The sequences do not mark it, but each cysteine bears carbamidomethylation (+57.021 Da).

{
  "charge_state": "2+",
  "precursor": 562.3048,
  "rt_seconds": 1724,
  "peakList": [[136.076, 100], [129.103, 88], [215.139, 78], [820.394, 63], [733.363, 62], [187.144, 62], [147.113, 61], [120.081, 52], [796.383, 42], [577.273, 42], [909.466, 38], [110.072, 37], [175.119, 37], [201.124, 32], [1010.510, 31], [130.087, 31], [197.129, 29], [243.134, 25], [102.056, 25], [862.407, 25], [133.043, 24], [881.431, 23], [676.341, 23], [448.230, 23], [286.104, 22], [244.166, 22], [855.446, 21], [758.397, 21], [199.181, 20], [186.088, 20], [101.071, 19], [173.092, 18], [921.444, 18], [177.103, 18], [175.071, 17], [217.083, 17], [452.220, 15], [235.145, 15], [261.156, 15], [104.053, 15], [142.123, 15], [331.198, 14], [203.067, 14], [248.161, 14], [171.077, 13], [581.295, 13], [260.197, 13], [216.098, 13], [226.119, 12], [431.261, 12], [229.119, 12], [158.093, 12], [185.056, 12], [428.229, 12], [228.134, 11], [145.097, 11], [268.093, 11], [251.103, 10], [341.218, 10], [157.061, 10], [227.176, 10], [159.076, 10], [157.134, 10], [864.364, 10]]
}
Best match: ITLSQYSSPK (firm)
PTMs: none
Formula: C50H82N12O17
Precursor error: +2.6 ppm
Intensity explained: 38%
Cleavages seen: 7 of 9
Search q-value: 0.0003
Protein match: Uncharacterized protein LOC116299586 isoform X1 (LOC116299586, A0A6P8I7W5)
Order not shown by the fragments: S4-Q5, Y6-S7
Interpreted peaks:
  147.113 y1
  244.166 y2
  331.198 y3
  581.295 y5
  796.383 y7
  909.466 y8
  1010.510 y9
  215.139 b2
  129.103 y1-H2O
  130.087 y1-NH3
  197.129 b2-H2O
  187.144 a2
  101.071 immonium Q
  136.076 immonium Y

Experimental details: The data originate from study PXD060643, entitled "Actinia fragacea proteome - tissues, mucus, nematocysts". The origin of the sample is Actinia fragacea. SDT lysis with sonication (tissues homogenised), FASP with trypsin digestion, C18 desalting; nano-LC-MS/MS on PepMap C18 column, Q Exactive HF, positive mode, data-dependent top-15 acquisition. Conditions of this sample: extract: SDT buffer protein extract, trypsin digest. Cleavage enzyme: trypsin. Fragmentation: HCD; instrument: Q Exactive HF.